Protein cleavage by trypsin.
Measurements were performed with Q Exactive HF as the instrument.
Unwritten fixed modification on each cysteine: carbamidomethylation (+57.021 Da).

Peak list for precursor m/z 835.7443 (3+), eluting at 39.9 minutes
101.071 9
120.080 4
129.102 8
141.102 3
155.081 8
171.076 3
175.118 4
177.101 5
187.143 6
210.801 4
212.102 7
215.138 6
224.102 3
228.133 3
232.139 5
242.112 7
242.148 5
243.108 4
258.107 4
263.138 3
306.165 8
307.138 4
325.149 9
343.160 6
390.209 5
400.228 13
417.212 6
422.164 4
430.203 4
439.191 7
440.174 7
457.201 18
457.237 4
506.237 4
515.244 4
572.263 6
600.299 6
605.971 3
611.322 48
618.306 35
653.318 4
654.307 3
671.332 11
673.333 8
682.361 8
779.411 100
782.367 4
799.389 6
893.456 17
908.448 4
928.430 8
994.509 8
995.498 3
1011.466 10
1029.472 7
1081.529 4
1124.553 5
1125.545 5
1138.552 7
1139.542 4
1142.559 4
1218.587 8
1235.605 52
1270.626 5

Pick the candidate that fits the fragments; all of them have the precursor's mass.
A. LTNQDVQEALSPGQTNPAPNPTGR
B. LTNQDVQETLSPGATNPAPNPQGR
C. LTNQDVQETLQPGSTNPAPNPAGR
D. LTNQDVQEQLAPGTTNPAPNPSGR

Final answer: C, LTNQDVQETLQPGSTNPAPNPAGR.

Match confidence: 90%
Annotated peaks:
| m/z | ion |
|---|---|
| 101.071 | Imm-Q |
| 155.081 | int(PG) |
| 175.118 | y1 |
| 187.143 | a2 |
| 212.102 | int(NP) |
| 215.138 | b2 |
| 224.102 | int(PGS-H2O) |
| 228.133 | int(VQ) |
| 232.139 | y2 |
| 242.112 | int(PGS) |
| 242.148 | int(LQ) |
| 243.108 | int(NQ) |
| 258.107 | int(QE) |
| 306.165 | y6^2+ |
| 343.160 | int(QDV) |
| 390.209 | y8^2+ |
| 400.228 | y4 |
| 457.201 | int(NQDV) |
| 457.237 | b4 |
| 572.263 | b5 |
| 611.322 | y6 |
| 618.306 | y13^2+ |
| 653.318 | b6-H2O |
| 654.307 | b6-NH3 |
| 671.332 | b6 |
| 673.333 | y14-H2O^2+ |
| 682.361 | y7 |
| 779.411 | y8 |
| 782.367 | b7-NH3 |
| 799.389 | b7 |
| 893.456 | y9 |
| 928.430 | b8 |
| 994.509 | y10 |
| 1011.466 | b9-H2O |
| 1029.472 | b9 |
| 1081.529 | y11 |
| 1124.553 | b10-H2O |
| 1125.545 | b10-NH3 |
| 1138.552 | y12 |
| 1142.559 | b10 |
| 1218.587 | y13-NH3 |
| 1235.605 | y13 |
| 1270.626 | b11 |